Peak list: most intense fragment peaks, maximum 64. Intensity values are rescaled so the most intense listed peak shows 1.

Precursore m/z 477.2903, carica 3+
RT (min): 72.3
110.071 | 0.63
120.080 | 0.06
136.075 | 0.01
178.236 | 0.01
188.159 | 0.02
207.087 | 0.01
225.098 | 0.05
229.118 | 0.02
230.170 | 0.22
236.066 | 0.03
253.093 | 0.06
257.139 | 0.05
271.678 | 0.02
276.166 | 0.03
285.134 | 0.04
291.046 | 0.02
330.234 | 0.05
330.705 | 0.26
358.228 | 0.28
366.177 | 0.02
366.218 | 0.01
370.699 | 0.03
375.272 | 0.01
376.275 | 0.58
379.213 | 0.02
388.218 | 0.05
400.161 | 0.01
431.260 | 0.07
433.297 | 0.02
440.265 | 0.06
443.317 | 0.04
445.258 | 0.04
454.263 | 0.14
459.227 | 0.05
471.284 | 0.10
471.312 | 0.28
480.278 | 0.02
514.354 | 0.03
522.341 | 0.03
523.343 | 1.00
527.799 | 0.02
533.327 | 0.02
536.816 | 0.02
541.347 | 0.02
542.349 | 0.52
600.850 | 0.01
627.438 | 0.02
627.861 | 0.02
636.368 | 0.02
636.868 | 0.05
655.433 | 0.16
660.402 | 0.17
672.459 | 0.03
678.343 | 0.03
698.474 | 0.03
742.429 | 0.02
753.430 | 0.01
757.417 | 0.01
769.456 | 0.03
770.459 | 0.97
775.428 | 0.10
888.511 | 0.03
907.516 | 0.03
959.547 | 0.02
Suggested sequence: (tmt)-QLALDHFK(tmt)
ID confidence: 99%
Modifications: a TMT 6/10/11-plex tag on the N-terminus and a TMT 6/10/11-plex tag on K8
Chemical formula: C61[13C]8H110N14[15N]2O16
Calculated mass: 1428.8495 Da
Matched intensity: 89%
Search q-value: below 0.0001
Organism: Felis catus
Measured neutral mass: 1428.849 Da
Order not shown by the fragments: none
Peak identities:
ion	m/z
immonium H	110.071
immonium F	120.080
int DH-CO	225.098
int LD	229.118
whole tag	230.170
int DH	253.093
int HF-CO	257.139
int HF	285.134
a1	330.234
y3²⁺	330.705
b1	358.228
int LDH	366.177
y1	376.275
y4-H2O²⁺	379.213
y4²⁺	388.218
int DHF	400.161
a2	443.317
b6-H2O²⁺	445.258
b6²⁺	454.263
precursor-H2O³⁺	471.284
b2	471.312
y6²⁺	480.278
a3	514.354
y2	523.343
b7²⁺	527.799
y7²⁺	536.816
b3	542.349
a4	627.438
b4	655.433
y3	660.402
b5-NH3	753.430
y4-H2O	757.417
b5	770.459
y4	775.428
y5	888.511
b6	907.516
y6	959.547

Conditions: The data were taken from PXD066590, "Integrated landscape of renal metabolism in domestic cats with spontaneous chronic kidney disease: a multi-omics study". Material from Felis catus was analysed. Sample details: material: kidney cortex. The peptides result from digestion with trypsin. The experiment used Orbitrap Fusion Lumos as its mass spectrometer.